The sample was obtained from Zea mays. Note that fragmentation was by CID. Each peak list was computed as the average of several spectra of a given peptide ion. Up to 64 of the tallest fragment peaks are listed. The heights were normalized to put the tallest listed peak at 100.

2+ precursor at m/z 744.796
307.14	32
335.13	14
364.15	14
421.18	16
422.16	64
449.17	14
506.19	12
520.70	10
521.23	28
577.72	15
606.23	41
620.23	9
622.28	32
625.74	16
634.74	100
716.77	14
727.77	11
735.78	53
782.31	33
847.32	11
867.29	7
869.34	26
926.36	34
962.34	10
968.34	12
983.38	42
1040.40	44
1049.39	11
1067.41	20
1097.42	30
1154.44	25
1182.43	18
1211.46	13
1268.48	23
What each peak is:
- y2, 307.14
- y3, 422.16
- y4, 521.23
- y5, 622.28
- y6, 782.31
- y7, 869.34
- y8, 926.36
- y9, 983.38
- y10, 1040.40
- y10^2+, 520.70
- y11, 1097.42
- y12, 1154.44
- y12^2+, 577.72
- y13, 1211.46
- y13^2+, 606.23
- y14, 1268.48
- y14^2+, 634.74
- b4, 335.13
- b6, 449.17
- b7, 506.19
- b9, 620.23
- b11, 867.29
- b12, 968.34
- b13, 1067.41
- b14, 1182.43
- y14-18^2+, 625.74
- b13-18, 1049.39
- a6, 421.18
- precursor-18^2+, 735.78
Matches:
  GYGGGGGGGSC[+57.0215]TVDC[+57.0215]K: 0.99
Calculated mass: 1487.5769 Da | Share of listed intensity explained: 93% | Cleavages seen: 13 of 15 | Residues the ladder does not order: G1-Y2, C15-K16